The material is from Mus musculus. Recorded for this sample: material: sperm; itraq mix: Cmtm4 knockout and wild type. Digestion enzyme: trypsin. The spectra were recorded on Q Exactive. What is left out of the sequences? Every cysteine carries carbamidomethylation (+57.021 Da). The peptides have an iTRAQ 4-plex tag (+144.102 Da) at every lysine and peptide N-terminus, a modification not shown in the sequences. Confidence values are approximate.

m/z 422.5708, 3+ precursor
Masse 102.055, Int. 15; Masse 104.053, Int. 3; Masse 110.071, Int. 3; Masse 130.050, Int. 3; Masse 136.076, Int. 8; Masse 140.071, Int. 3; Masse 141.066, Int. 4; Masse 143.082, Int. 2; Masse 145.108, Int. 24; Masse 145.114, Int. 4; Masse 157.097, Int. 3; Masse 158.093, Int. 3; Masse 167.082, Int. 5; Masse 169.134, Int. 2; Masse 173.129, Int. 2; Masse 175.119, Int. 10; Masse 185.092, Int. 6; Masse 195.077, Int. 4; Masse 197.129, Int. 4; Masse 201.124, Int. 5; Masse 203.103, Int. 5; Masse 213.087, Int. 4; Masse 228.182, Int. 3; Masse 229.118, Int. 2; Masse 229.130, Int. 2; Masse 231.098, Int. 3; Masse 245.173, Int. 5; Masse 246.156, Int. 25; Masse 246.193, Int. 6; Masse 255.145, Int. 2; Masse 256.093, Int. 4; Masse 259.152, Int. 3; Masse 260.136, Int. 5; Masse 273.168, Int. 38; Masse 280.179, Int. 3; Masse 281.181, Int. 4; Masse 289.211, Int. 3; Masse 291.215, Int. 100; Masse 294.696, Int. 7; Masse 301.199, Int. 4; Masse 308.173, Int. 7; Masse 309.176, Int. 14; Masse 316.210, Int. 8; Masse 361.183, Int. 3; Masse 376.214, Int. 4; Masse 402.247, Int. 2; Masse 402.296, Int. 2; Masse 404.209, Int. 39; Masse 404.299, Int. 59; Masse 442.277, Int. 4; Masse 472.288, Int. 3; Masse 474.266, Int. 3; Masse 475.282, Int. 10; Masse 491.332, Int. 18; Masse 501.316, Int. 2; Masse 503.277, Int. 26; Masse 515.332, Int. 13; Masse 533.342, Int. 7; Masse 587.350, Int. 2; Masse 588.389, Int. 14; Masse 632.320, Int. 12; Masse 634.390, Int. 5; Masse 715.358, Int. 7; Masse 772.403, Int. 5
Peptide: QMVETELK (0.99)
Mods: only the fixed ones; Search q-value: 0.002; Organism: Mus musculus; Order not shown by the fragments: none
Fragment ions: imm(E) at 102.055 | imm(M) at 104.053 | tag ion at 145.108 | internal VE-CO at 201.124 | internal ET-CO at 203.103 | internal ET-H2O at 213.087 | internal VE at 229.118 | internal ET at 231.098 | a1 at 245.173 | b1 at 273.168 | y1 at 291.215 | a2 at 376.214 | b2 at 404.209 | y2 at 404.299 | a3 at 475.282 | b3 at 503.277 | y3-H2O at 515.332 | y3 at 533.342 | b4 at 632.320 | y4 at 634.390 | b5-H2O at 715.358